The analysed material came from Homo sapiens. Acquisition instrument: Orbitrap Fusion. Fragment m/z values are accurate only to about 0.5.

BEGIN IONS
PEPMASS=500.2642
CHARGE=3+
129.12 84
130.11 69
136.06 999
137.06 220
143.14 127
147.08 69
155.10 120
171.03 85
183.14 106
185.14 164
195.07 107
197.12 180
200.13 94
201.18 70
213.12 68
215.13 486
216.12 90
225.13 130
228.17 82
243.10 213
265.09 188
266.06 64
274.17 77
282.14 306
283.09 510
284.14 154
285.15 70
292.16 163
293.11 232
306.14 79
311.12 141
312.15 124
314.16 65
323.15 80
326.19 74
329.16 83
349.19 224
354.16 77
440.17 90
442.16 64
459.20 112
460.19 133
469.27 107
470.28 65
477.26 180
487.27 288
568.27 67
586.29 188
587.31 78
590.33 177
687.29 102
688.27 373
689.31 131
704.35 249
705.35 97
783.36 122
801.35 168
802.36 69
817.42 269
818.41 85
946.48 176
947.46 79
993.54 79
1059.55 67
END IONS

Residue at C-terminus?
The residue is lysine (K).

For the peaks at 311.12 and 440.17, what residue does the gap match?
The gap comes to 129.05. The residue that fits is glutamate (E), residue mass 129.04.

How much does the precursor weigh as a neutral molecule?
The value is 1497.771 Da, the product of (m/z − 1.00728) and 3.

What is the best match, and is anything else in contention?
#1 FYELELNIQGHK(+8.01)	0.99

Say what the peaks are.
136.06,imm(Y)
155.10,y1+
274.17,y2-H2O+
283.09,a2+
292.16,y2+
293.11,b2-H2O+
311.12,b2+
349.19,y3+
354.16,y9+++
440.17,b3+
459.20,y4-H2O+
460.19,y4-NH3+
477.26,y4+
590.33,y5+
704.35,y6+
705.35,y6+ 13C
817.42,y7+
818.41,y7+ 13C
946.48,y8+
947.46,y8+ 13C
1059.55,y9+

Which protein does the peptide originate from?
Ubiquitin carboxyl-terminal hydrolase 48 (USP48, Q86UV5), residues 236 to 247.

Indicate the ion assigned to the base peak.
Peak at m/z 136.06, assigned imm(Y): the immonium ion of tyrosine.

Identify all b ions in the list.
b2 and b3.

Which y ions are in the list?
y1, y2, y3, y4, y5, y6, y7, y8 and y9.